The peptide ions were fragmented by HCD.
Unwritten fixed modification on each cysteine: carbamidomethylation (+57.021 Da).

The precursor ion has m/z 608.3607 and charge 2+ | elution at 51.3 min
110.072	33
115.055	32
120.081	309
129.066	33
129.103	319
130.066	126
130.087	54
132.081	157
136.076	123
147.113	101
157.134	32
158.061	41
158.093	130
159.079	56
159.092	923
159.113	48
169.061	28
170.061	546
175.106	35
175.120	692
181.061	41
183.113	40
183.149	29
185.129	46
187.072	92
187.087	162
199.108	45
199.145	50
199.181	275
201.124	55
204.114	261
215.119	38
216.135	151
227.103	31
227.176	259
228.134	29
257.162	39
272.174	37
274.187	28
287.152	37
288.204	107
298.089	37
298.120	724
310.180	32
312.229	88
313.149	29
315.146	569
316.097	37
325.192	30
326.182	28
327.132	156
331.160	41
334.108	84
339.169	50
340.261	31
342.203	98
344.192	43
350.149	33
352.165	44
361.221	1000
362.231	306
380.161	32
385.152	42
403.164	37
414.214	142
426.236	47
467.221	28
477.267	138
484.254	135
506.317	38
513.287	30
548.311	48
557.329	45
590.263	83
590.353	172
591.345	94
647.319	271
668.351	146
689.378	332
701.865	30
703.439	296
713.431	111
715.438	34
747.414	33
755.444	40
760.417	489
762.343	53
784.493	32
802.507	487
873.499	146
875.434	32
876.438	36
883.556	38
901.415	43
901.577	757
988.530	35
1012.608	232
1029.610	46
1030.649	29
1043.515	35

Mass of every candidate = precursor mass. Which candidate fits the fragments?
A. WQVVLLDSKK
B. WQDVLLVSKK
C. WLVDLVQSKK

Selected: A, WQVVLLDSKK. Count of matched b and y ions: 9 for A, 4 for B and 2 for C.

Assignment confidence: 99%
Fragment assignments: y1 +K = 147.113 | y4 +DSK = 477.267 | y5 +L = 590.353 | y6 +L = 703.439 | y7 +V = 802.507 | y8 +V = 901.577 | b2 +WQ = 315.146 | b3 +V = 414.214 | b4 +V = 513.287 | y1-H2O = 129.103 | y1-NH3 = 130.087 | y7-H2O = 784.493 | y8-H2O = 883.556 | y9-NH3 = 1012.608 | y9-H2O++ = 506.317 | b2-NH3 = 298.120 | a2 = 287.152 | internal VVL = 312.229 | internal DSK-H2O = 313.149 | internal DSK = 331.160 | internal LLD = 342.203 | imm(W) = 159.092